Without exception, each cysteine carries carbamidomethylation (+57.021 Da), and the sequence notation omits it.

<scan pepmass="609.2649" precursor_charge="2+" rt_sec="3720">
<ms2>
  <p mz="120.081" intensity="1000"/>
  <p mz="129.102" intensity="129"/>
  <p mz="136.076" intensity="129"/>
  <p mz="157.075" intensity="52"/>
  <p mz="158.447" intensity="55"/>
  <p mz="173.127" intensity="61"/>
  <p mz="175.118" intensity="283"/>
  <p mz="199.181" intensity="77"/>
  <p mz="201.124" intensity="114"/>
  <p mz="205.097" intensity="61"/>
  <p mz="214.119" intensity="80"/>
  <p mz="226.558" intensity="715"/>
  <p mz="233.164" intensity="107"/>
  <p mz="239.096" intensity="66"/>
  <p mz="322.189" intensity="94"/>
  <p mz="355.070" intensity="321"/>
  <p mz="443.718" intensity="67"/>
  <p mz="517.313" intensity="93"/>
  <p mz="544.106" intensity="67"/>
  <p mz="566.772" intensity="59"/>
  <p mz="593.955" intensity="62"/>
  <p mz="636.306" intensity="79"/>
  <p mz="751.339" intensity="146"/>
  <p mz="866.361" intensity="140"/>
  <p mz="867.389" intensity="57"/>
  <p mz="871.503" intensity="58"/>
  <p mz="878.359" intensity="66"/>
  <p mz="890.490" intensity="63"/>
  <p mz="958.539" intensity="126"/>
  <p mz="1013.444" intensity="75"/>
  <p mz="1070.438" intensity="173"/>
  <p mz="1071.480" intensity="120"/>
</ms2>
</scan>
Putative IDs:
  FGFDDNAEFR, probability 0.99
Mods: none
Formula: C55H72N14O18
Mass error: +0.3 ppm
Neutral mass: 1216.515 Da
Stretches of unproven order: N6-E8
Peaks accounted for:
  120.08 immonium F
  175.12 y1
  1070.44 y9
  751.34 y6
  866.36 y7
  322.19 y2
  636.31 y5
  1013.44 y8
  205.10 b2

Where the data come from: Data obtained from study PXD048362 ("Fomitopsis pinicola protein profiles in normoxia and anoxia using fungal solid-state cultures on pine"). Organism of origin: Fomitopsis pinicola. For digestion, trypsin was used. Measured on Orbitrap Exploris 480.